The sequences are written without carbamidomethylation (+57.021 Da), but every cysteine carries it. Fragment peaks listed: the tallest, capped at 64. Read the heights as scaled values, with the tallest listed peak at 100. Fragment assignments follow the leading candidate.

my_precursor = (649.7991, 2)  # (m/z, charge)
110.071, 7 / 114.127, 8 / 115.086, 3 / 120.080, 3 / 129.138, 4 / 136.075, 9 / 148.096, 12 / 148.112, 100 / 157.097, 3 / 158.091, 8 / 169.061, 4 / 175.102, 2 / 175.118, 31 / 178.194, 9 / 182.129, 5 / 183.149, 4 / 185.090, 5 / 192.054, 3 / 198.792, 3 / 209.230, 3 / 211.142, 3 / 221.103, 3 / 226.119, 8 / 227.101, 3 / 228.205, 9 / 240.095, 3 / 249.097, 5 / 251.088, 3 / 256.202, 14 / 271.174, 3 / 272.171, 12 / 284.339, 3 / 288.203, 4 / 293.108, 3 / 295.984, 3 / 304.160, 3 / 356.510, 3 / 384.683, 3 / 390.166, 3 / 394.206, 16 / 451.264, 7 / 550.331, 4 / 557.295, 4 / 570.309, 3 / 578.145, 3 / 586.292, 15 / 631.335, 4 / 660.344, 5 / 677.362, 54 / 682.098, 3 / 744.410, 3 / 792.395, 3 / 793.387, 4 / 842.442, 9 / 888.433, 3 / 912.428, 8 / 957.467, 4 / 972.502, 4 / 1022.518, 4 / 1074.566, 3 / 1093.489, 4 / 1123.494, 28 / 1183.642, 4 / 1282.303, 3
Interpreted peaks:
y1 +R	175.118
y2 +L	288.203
y3 +Y	451.264
y5 +PE	677.362
y6 +D	792.395
y9 +SED	1123.494
y1-NH3	158.091
y2-NH3	271.174
y5-NH3	660.344
a1	148.112
internal PE	227.101
internal PEY	390.166
imm(F)	120.080
imm(Y)	136.075
Plausible peptides:
* [Dimethyl]-FSEDDPEYLR [90%]
Modifications: dimethylation on the N-terminus | Elemental formula: C58H83N13O21 | Intensity explained: 50% | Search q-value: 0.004 | Organism: Mus musculus

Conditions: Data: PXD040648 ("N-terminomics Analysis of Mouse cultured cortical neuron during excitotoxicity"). Species: Mus musculus. Sample details: strain: C57BL/6; material: primary cortical neurons (embryonic, 7 days in vitro); medium: neurobasal medium with B27; extract: N-terminal peptide enrichment (TAILS); fraction: fraction 1. The digest was prepared with trypsin. Acquisition details: instrument LTQ Orbitrap, fragmentation HCD.